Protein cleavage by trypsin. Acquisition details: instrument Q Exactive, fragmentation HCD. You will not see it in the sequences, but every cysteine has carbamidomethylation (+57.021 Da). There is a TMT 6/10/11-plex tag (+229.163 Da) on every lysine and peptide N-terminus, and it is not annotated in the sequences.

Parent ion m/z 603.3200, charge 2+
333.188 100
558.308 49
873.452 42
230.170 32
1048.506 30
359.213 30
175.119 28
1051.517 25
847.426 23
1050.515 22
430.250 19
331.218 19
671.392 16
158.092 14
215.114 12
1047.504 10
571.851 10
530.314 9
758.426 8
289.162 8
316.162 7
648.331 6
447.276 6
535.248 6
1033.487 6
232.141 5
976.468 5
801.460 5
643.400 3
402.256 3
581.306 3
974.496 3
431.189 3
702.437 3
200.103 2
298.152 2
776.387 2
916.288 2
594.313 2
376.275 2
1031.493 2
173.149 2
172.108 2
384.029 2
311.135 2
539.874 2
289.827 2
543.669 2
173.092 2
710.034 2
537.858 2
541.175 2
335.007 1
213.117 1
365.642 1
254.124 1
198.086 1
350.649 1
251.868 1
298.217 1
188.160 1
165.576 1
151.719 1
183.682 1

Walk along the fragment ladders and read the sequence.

With a charge of 2+, the precursor at m/z 603.3200 amounts to 1204.625 Da as a neutral molecule.

From the C-terminus, the y series, with water plus one proton (19.018) as its origin:
y1 175.119: +156.101 = R
y2 232.141: +57.022 = G
y3 333.188: +101.047 = T
y5 535.248: +202.060 = maybe A + M, or D + S; order not shown
y6 648.331: +113.083 = L/I
y7 776.387: +128.056 = Q
y8 847.426: +71.039 = A
From the last y ion to the whole peptide (MH+): 358.21 = E with the terminal +229.16

b series, N-terminal residue first, counted from a proton (1.007):
b1 359.213: +358.206 = E with the terminal +229.16
b2 430.250: +71.037 = A
b3 558.308: +128.058 = Q
b4 671.392: +113.084 = L/I
b5 758.426: +87.034 = S
b6 873.452: +115.026 = D
b7 974.496: +101.044 = T
Last b ion to MH+ minus water: 213.13 = maybe G + R, or N + V; order not shown

Record: peptide EAQISDTGR, matched; mass 1204.625 Da, calculated. Telling L from I takes more than these masses.

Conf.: 0.99
Annotation: 333.19 is y(3)+ | 558.31 is b(3)+ | 873.45 is b(6)+ | 230.17 is intact tag | 359.21 is b(1)+ | 175.12 is y(1)+ | 847.43 is y(8)+ | 430.25 is b(2)+ | 331.22 is a(1)+ | 671.39 is b(4)+ | 158.09 is y(1)-NH3+ | 215.11 is y(2)-NH3+ | 530.31 is a(3)+ | 758.43 is b(5)+ | 316.16 is y(3)-NH3+ | 648.33 is y(6)+ | 535.25 is y(5)+ | 232.14 is y(2)+ | 643.40 is a(4)+ | 402.26 is a(2)+ | 974.50 is b(7)+ | 431.19 is y(4)-NH3+ | 200.10 is int AQ | 776.39 is y(7)+ | 594.31 is p-H2O++ | 172.11 is int AQ-CO